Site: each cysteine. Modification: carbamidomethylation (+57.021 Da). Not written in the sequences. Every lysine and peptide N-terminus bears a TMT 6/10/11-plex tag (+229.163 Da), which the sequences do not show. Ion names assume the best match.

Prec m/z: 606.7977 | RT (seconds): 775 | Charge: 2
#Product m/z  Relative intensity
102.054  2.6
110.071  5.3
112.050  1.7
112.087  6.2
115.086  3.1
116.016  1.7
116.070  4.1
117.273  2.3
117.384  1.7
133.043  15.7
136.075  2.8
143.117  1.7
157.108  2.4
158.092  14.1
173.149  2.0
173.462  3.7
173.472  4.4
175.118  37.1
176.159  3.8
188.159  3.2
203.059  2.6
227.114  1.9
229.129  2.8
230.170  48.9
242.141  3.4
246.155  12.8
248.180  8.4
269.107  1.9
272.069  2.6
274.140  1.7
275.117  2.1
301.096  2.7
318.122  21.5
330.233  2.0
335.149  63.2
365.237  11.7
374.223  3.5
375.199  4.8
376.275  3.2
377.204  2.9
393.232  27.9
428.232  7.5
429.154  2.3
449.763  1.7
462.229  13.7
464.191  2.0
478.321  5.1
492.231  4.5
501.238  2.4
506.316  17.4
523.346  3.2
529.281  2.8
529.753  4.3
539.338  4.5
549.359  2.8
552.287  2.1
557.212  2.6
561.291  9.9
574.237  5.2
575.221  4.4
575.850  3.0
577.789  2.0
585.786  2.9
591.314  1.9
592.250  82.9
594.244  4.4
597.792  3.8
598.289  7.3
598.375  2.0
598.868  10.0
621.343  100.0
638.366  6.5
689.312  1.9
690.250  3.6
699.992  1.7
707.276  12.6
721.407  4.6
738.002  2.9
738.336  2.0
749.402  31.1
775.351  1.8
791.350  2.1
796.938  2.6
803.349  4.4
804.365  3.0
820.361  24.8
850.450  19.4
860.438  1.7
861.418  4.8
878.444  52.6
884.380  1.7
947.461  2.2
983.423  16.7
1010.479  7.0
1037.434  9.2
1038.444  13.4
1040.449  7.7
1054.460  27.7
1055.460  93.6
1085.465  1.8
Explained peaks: 175.118 y1 +R, 335.149 y2 +C, 464.191 y3 +E, 592.250 y4 +Q, 707.276 y5 +D, 820.361 y6 +L, 393.232 b1 +Y, 506.316 b2 +L, 621.343 b3 +D, 749.402 b4 +Q, 878.444 b5 +E, 157.108 y1-H2O, 158.092 y1-NH3, 318.122 y2-NH3, 574.237 y4-H2O, 575.221 y4-NH3, 690.250 y5-NH3, 860.438 b5-H2O, 861.418 b5-NH3, 365.237 a1, 478.321 a2, 721.407 a4, 850.450 a5, 597.792 parent-H2O++, 598.289 parent-NH3++, 102.054 Imm-E, 112.087 Imm-R-NH3, 133.043 Imm-C(cam), 136.075 Imm-Y, 230.170 cleaved tag
Possible peptides:
#1 YLDQECR (confidence 99%)
Molecular formula: C48[13C]4H82N13[15N]O17S
Theoretical neutral mass: 1211.5808 Da
Cleavages seen: 6 of 6
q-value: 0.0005
From protein: [acyl-carrier-protein] S-malonyltransferase (CTHT_0045090, G0S9A1)
Location: 363-369
Taxon: Chaetomium thermophilum
Order taken from the database: none

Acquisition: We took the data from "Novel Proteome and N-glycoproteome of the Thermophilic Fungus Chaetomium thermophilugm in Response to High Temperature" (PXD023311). The biological source of the sample is Thermochaetoides thermophila. The sample: strain: CGMCC 3.17990; material: mycelium; medium: CCM medium; time: 3 days growth; temperature: 30, 50 and 55 °C mixed in one TMT set; fraction: 5. Digest: trypsin. Instrument = Q Exactive Plus; fragmentation = HCD.